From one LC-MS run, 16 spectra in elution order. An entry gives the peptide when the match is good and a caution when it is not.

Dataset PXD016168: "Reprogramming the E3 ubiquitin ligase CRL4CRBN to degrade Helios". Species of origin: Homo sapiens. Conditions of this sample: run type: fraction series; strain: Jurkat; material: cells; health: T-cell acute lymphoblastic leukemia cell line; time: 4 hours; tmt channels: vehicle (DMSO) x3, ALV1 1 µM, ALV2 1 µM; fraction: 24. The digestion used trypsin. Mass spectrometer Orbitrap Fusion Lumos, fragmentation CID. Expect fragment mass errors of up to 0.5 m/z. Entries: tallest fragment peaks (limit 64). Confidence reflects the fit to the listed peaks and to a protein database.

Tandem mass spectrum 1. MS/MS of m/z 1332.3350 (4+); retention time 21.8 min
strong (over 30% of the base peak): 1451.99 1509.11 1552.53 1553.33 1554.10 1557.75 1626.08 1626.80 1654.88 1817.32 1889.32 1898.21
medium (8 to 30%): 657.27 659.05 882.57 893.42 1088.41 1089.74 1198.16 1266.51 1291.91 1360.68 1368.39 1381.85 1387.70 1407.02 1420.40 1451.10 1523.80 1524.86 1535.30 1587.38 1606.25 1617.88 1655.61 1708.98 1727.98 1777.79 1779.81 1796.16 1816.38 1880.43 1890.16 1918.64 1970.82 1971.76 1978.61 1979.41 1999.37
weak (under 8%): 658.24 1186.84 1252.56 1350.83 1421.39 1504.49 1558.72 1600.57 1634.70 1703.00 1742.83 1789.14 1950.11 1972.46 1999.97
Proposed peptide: no confident match
Observed mass: 5325.311 Da

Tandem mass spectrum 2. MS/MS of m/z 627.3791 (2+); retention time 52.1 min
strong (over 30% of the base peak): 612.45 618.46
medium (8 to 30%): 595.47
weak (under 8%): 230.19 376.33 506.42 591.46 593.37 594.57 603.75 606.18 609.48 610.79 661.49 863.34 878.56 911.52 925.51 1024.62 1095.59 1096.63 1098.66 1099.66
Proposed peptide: (tmt)-LYSPTSK(tmt) (prob. 50%)
Observed mass: 1252.744 Da
What each peak is: 376.33 (y1), 506.42 (b2), 618.46 (parent-18(2+)), 878.56 (b6)

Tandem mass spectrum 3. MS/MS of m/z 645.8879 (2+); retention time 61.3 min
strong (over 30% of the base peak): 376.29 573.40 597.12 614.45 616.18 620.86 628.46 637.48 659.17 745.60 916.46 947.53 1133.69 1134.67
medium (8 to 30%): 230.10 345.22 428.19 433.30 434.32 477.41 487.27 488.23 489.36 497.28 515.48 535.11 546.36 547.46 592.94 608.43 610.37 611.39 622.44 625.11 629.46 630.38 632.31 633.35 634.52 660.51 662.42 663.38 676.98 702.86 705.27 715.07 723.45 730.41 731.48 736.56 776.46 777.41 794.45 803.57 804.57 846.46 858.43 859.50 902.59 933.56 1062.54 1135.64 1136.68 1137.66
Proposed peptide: (tmt)-DGETLLGK(tmt) (prob. 55%)
Observed mass: 1289.761 Da
What each peak is: 345.22 (b1), 376.29 (y1), 433.30 (y2), 546.36 (y3), 632.31 (b4), 633.35 (b4 M+1), 659.17 (y4), 745.60 (b5), 858.43 (b6)

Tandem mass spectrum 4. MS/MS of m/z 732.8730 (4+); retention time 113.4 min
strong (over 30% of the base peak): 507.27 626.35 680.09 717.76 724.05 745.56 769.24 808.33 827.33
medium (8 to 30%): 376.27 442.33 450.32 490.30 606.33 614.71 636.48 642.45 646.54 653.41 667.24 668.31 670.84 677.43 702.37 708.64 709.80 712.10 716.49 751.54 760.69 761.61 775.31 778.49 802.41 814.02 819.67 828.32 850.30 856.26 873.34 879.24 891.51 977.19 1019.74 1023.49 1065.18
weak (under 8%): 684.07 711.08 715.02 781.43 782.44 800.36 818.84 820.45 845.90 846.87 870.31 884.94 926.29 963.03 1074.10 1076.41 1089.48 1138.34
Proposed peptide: (tmt)-LDLSHC(cam)SHLTDQSSNLLTAVGSSTR (prob. 95%)
Species: Homo sapiens; Observed mass: 2927.463 Da
What each peak is: 450.32 (y4), 490.30 (y5-17), 507.27 (y5), 606.33 (y6), 677.43 (y7), 680.09 (b16(3+)), 711.08 (y14(2+)), 717.76 (b17(3+)), 775.31 (b19(3+)), 778.49 (y8), 808.33 (b20(3+)), 827.33 (b21(3+)), 856.26 (b22(3+)), 891.51 (y9), 963.03 (b15(2+)), 1019.74 (b16(2+))

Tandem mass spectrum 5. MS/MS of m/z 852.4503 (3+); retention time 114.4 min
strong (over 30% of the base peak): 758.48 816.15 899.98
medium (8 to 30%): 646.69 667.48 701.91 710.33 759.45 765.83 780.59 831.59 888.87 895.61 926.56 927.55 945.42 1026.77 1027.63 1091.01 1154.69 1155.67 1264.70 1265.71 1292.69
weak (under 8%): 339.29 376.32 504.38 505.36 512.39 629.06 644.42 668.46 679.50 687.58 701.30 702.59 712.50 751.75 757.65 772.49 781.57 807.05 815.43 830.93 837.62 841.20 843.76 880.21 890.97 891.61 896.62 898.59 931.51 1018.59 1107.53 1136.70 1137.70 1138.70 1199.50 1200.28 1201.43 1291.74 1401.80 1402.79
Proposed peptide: unknown
Observed mass: 2554.329 Da

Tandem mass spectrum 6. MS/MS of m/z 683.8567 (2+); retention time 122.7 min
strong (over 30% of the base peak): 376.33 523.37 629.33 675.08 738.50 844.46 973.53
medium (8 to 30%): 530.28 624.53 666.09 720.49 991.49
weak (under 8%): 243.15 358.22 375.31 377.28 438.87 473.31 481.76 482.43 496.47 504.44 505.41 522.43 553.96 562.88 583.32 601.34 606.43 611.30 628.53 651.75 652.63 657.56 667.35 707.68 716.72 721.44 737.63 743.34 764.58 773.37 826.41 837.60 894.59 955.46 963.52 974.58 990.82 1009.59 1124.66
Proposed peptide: (tmt)-QDADGQM(ox)K(tmt) (prob. 30%)
Observed mass: 1365.699 Da
What each peak is: 376.33 (y1), 377.28 (y1 M+1), 473.31 (b2), 523.37 (y2), 675.08 (parent-18(2+)), 826.41 (b6-18), 844.46 (b6), 894.59 (y6), 973.53 (b7-18), 991.49 (b7), 1009.59 (y7)

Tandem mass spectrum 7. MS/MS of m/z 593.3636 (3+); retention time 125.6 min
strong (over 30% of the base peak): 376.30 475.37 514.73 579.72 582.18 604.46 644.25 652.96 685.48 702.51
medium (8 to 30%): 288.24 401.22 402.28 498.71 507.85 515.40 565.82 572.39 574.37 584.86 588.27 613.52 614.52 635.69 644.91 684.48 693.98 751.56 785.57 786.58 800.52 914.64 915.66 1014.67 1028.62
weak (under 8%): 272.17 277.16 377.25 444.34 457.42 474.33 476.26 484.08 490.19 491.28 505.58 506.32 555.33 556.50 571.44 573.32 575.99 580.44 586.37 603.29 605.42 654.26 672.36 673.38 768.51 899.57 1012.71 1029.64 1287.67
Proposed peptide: (tmt)-FVVPRTVM(ox)IGGK(tmt) (prob. 85%)
Species: Oryctolagus cuniculus; Observed mass: 1777.069 Da
What each peak is: 288.24 (b3(2+)), 376.30 (y1), 490.19 (y3), 514.73 (b7(2+)), 586.37 (y4-17), 588.27 (b8(2+)), 603.29 (y4), 644.91 (b9(2+)), 672.36 (b4), 673.38 (b10(2+)), 800.52 (a5), 1028.62 (b7), 1029.64 (b7 M+1)

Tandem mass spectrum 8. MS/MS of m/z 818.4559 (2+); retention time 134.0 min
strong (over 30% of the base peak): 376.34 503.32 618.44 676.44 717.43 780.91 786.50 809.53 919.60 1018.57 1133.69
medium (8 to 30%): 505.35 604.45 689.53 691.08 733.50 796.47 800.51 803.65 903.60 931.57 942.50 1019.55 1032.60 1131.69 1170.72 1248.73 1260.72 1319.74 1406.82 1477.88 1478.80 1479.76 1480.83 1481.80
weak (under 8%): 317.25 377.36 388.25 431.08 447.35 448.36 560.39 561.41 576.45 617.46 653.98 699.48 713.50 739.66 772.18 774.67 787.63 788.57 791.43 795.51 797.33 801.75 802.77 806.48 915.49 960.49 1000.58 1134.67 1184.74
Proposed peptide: (tmt)-QMESELEALK(tmt) (prob. 60%) or (tmt)-SADTLWDIQK(tmt) isolated at M+1 (prob. 10%)
The fragments do not clearly separate these candidates.
Observed mass: 1634.897 Da
What each peak is for the leading candidate: 376.34 (y1), 377.36 (y1 M+1), 560.39 (y3), 618.44 (b3), 689.53 (y4), 806.48 (a5), 809.53 (parent-18(2+)), 931.57 (y6), 1000.58 (y7-18), 1018.57 (y7), 1019.55 (y7 M+1), 1260.72 (b9)

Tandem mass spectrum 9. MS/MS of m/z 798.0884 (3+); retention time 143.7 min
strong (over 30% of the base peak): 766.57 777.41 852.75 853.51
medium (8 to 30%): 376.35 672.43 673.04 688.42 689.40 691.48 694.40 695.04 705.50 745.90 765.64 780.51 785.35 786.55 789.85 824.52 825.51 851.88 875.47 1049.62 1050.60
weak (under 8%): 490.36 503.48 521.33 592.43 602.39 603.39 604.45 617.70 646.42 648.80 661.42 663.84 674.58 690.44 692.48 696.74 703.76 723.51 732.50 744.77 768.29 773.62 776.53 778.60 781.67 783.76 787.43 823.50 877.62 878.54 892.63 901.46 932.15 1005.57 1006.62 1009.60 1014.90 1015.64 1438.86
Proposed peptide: (tmt)-STGWYPQPQIQWSNNK(tmt) (prob. 98%)
Species: Homo sapiens; Observed mass: 2391.243 Da
What each peak is: 376.35 (y1), 490.36 (y2), 503.48 (y6(2+)), 604.45 (y3), 661.42 (b4), 672.43 (y9(2+)), 691.48 (y4), 692.48 (y4 M+1), 694.40 (b10(2+)), 785.35 (y11(2+)), 824.52 (b5), 825.51 (b5 M+1), 851.88 (b12(2+)), 877.62 (y5), 878.54 (y5 M+1), 1005.57 (y6), 1049.62 (b7)

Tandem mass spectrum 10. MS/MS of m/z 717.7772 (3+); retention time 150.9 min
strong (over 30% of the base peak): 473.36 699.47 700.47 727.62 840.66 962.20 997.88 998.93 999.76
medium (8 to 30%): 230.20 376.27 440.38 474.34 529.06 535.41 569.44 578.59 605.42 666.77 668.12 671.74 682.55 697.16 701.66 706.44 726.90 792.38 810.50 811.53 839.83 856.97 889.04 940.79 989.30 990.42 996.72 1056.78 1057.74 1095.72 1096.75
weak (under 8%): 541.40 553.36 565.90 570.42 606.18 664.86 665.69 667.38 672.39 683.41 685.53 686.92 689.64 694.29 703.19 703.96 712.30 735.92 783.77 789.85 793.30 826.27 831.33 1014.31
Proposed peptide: unknown
Observed mass: 2150.310 Da

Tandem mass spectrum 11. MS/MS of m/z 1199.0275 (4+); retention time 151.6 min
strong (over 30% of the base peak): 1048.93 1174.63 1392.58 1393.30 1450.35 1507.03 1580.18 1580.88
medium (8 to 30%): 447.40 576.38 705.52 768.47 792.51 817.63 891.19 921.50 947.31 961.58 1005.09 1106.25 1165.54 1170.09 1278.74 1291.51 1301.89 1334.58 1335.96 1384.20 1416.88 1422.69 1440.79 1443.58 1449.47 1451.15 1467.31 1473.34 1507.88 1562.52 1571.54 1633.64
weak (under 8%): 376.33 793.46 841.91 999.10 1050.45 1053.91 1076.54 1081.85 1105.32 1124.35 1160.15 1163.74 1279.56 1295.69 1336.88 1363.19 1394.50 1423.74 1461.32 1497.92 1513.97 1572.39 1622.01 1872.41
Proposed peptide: not identified
Observed mass: 4792.081 Da

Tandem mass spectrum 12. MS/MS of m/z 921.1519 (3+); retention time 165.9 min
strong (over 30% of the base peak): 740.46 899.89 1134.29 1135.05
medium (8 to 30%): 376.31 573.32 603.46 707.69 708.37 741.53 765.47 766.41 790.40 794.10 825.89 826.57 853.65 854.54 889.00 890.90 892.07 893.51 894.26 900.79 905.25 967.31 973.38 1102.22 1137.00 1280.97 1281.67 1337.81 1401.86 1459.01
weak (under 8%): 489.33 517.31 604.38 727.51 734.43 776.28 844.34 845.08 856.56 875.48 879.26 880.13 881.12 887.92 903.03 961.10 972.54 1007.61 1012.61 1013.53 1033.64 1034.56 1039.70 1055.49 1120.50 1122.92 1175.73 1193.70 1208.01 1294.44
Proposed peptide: unknown
Observed mass: 2760.434 Da

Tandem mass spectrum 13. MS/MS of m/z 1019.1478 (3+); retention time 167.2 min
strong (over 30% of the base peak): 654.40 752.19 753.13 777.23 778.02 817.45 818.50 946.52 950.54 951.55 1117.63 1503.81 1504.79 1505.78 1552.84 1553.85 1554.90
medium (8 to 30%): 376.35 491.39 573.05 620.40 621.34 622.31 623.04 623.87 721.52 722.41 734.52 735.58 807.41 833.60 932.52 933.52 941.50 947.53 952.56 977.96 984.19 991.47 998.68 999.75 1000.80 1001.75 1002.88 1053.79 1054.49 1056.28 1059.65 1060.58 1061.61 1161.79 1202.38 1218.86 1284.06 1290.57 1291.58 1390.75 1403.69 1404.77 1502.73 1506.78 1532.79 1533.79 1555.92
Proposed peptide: none found
Observed mass: 3054.422 Da

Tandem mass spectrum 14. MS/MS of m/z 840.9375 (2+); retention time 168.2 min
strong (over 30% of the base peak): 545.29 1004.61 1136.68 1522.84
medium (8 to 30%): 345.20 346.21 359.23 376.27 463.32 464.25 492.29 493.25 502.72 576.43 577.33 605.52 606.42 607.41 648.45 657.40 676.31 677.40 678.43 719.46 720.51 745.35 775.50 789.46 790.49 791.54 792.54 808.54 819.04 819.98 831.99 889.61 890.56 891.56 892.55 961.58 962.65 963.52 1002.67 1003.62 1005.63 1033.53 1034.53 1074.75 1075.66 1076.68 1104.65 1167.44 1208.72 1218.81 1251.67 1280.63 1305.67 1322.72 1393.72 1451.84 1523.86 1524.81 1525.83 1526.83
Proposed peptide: (tmt)-EADMC(cam)PAYLLLR (prob. 95%)
Species: Homo sapiens; Observed mass: 1679.860 Da
What each peak is: 359.23 (b1), 545.29 (b3), 648.45 (a4), 676.31 (b4), 831.99 (parent-18(2+)), 1004.61 (b7), 1005.63 (y8), 1136.68 (y9), 1167.44 (b8), 1251.67 (y10), 1280.63 (b9), 1305.67 (y11-17), 1322.72 (y11), 1393.72 (b10)

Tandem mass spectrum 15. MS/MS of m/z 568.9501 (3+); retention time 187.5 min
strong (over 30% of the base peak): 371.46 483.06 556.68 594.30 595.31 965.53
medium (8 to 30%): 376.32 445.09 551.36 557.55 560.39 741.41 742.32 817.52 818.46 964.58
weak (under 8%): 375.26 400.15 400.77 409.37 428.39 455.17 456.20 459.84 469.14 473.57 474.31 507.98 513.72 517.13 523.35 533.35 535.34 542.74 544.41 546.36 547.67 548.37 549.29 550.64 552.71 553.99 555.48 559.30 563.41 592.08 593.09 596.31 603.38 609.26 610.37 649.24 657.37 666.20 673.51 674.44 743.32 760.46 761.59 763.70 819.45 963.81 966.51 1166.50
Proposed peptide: no reliable match
Observed mass: 1703.828 Da

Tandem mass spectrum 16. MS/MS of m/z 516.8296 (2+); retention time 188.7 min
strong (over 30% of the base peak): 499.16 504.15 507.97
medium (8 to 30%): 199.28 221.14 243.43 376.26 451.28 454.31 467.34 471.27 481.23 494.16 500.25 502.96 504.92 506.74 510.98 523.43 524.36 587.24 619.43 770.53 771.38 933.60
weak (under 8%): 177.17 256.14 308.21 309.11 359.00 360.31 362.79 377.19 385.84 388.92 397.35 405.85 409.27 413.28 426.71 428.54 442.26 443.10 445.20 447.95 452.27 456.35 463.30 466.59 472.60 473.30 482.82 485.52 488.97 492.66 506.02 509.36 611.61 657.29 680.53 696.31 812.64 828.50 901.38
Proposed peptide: no peptide assigned
Observed mass: 1031.645 Da